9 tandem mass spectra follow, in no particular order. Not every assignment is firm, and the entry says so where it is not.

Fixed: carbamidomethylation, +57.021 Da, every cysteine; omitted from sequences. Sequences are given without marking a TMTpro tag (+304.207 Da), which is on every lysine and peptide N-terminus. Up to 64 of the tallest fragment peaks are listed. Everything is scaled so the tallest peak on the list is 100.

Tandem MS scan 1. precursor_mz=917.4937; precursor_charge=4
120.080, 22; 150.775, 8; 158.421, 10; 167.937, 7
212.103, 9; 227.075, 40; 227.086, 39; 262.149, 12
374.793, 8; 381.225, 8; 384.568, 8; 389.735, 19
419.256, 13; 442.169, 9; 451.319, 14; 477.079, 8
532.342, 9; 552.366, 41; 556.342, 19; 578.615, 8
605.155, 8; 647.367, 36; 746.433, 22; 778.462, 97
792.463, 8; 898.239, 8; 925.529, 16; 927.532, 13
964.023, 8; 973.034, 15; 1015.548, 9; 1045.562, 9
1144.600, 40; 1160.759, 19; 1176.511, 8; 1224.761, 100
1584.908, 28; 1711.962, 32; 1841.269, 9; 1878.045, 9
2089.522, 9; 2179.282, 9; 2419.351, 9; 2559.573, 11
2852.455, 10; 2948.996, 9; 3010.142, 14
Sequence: IKNM[+15.9949]IPFDQMTIDDLNEVFPETK, 0.90
Peak labels: 451.319 y1 | 552.366 y2 | 778.462 y4 | 389.735 y4++ | 925.529 y5 | 556.342 b4++ | 1224.761 b5 | 792.463 b8++ | 1711.962 b9 | 381.225 y4-NH3++ | 1160.759 b5-CH4SO | 964.023 b11-NH3++ | 120.080 Imm-F

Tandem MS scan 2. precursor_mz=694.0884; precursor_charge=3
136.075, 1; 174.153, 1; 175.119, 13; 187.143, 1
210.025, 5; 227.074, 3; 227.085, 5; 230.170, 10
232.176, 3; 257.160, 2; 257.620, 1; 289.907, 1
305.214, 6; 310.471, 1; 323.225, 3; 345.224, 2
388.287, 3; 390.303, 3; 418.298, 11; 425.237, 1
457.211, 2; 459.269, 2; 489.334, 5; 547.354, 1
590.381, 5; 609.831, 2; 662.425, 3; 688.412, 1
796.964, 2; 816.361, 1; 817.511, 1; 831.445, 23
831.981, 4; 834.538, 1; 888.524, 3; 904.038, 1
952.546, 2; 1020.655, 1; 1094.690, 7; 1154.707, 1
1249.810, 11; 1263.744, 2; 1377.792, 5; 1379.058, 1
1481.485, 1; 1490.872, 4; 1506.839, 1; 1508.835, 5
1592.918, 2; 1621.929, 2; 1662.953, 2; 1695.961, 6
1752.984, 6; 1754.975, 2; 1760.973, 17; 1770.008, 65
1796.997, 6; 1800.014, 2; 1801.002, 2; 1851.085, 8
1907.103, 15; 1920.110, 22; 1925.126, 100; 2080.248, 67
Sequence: LATLNEKLTALER, 0.90
Peak labels: 175.119 y1 | 1263.744 y8 | 1377.792 y9 | 1490.872 y10 | 1662.953 y12 | 831.981 y12++ | 418.298 b1 | 489.334 b2 | 590.381 b3 | 817.511 b5 | 390.303 a1 | 688.412 precursor-NH3+++ | 2080.248 precursor | 305.214 whole tag

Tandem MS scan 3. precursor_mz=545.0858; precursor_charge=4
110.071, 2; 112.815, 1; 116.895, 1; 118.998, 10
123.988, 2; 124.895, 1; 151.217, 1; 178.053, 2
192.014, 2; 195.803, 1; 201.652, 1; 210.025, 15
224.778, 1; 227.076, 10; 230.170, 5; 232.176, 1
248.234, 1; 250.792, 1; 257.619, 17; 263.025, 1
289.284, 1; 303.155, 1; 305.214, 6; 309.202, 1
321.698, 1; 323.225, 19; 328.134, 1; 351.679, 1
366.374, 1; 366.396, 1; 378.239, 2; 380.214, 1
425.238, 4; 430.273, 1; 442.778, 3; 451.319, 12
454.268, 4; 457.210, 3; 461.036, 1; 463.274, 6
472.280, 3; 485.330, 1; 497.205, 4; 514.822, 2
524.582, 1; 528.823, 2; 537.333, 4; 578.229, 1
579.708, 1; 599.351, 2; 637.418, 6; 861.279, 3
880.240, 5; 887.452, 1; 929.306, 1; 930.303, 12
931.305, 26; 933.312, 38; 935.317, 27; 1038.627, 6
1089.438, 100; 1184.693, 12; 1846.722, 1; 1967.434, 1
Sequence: VTHLSTLQVGSLSVK, 0.90
Peak labels: 451.319 y1 | 637.418 y3 | 321.698 b3++ | 378.239 b4++ | 472.280 b6++ | 528.823 b7++ | 1184.693 b8 | 463.274 b6-H2O++ | 1038.627 b7-H2O | 110.071 Imm-H | 305.214 whole tag

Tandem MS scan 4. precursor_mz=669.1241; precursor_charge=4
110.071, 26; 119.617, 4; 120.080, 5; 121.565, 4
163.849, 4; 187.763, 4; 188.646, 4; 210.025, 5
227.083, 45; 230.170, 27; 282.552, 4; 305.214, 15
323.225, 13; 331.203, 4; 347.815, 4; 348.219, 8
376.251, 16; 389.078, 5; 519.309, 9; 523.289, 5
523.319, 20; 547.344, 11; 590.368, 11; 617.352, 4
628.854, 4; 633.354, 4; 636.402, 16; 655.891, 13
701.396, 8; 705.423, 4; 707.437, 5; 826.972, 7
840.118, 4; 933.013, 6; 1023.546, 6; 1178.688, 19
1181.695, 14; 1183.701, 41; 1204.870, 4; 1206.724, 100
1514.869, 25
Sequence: AFLSSPDHLNRPINGNGKQ, 0.90
Peak labels: 701.396 y10++ | 1514.869 y11 | 376.251 b1 | 523.319 b2 | 636.402 b3 | 705.423 b4-H2O | 110.071 Imm-H | 120.080 Imm-F | 305.214 whole tag

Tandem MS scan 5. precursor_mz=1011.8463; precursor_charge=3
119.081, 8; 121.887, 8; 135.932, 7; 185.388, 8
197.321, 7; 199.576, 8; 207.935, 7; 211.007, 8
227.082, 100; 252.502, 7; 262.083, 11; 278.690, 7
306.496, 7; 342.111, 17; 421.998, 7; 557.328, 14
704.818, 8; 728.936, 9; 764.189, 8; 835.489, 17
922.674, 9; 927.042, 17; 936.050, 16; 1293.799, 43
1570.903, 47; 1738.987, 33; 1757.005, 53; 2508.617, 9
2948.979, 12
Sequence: STGKPTLYNVSLIM[+15.9949]SDTASTCY, 0.90
Peak labels: 342.111 y2 | 1293.799 b7 | 728.936 b8++ | 1570.903 b9 | 835.489 b10++ | 1757.005 b11 | 1738.987 b11-H2O | 927.042 b12-NH3++ | 262.083 int(TC)

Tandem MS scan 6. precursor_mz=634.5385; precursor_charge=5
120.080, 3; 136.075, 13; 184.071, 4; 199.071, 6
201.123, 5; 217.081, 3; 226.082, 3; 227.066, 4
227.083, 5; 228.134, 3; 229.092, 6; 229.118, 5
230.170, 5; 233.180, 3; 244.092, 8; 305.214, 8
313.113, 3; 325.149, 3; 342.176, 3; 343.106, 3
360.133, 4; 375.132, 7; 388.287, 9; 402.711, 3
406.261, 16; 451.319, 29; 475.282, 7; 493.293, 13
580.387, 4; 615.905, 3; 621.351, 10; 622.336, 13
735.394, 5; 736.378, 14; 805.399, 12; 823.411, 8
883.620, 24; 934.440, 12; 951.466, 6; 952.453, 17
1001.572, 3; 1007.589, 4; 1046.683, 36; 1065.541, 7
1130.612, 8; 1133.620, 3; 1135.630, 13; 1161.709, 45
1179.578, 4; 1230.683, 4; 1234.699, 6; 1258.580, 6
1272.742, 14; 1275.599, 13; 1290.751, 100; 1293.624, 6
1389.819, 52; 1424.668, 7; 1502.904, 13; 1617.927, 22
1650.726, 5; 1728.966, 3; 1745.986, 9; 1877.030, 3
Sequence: TSQNSELNNMQDLVEDYKK, 0.99
Peak labels: 451.319 y1 | 883.620 y2 | 1046.683 y3 | 1161.709 y4 | 1290.751 y5 | 1389.819 y6 | 1502.904 y7 | 1617.927 y8 | 1745.986 y9 | 1877.030 y10 | 406.261 b1 | 493.293 b2 | 621.351 b3 | 735.394 b4 | 951.466 b6 | 1272.742 y5-H2O | 1728.966 y9-NH3 | 475.282 b2-H2O | 805.399 b5-NH3 | 934.440 b6-NH3 | 1275.599 b9-NH3 | 199.071 int(SE-H2O) | 201.123 int(DL-CO) | 217.081 int(SE) | 228.134 int(LN) | 229.092 int(NN) | 229.118 int(DL) | 244.092 int(QD) | 342.176 int(LNN) | 360.133 int(NNM) | 375.132 int(MQD) | 136.075 Imm-Y | 305.214 whole tag

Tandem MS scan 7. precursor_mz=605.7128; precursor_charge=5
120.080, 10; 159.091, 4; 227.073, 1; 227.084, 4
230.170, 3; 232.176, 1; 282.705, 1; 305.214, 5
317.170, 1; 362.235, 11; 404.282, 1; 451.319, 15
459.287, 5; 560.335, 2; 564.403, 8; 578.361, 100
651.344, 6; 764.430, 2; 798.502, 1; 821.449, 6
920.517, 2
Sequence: VSCLGVTDDGMAVATGSWDSFLK, 0.90
Peak labels: 451.319 y1 | 564.403 y2 | 282.705 y2++ | 798.502 y4 | 404.282 b1 | 651.344 b3 | 764.430 b4 | 821.449 b5 | 920.517 b6 | 120.080 Imm-F | 159.091 Imm-W | 305.214 whole tag

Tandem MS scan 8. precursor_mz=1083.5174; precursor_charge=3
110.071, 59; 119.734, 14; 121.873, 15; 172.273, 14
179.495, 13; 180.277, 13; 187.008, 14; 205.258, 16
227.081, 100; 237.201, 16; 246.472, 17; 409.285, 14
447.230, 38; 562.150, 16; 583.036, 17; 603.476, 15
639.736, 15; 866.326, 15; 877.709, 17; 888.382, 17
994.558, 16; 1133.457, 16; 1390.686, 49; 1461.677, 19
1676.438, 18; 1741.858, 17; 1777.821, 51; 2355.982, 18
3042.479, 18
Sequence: VITNFDSGHDTDGNLIIDEYYDNTGR, 0.60
Peak labels: 447.230 y4 | 888.382 y7 | 877.709 y23+++ | 994.558 b6 | 1390.686 b10 | 1777.821 b14 | 110.071 Imm-H

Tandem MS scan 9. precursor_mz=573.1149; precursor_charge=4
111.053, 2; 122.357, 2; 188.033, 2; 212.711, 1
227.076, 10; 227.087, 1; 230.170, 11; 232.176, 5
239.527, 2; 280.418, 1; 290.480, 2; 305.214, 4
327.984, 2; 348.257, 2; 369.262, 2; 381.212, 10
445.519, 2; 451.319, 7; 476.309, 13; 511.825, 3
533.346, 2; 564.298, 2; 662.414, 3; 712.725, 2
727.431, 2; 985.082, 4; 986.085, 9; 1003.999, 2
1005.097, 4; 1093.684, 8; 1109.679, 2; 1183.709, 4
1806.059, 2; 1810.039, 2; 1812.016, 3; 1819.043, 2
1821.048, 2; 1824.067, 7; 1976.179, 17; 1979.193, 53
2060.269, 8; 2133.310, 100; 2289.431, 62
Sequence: KVDAAAGQGKK, 0.90
Peak labels: 451.319 y1 | 727.431 y9++ | 369.262 b1++ | 476.309 b3++ | 511.825 b4++ | 1093.684 b5 | 2289.431 precursor | 305.214 whole tag

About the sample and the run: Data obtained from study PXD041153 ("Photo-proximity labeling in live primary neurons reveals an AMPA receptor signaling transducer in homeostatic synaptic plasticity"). Sample organism: Rattus norvegicus. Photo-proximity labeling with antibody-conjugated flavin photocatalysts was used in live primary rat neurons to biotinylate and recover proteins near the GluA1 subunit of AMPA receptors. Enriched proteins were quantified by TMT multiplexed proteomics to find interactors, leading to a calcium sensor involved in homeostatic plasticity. Enzyme used for proteolysis: trypsin. Acquisition was done on Orbitrap Exploris 480. The software merged each recognised isotope cluster into one peak at charge 1.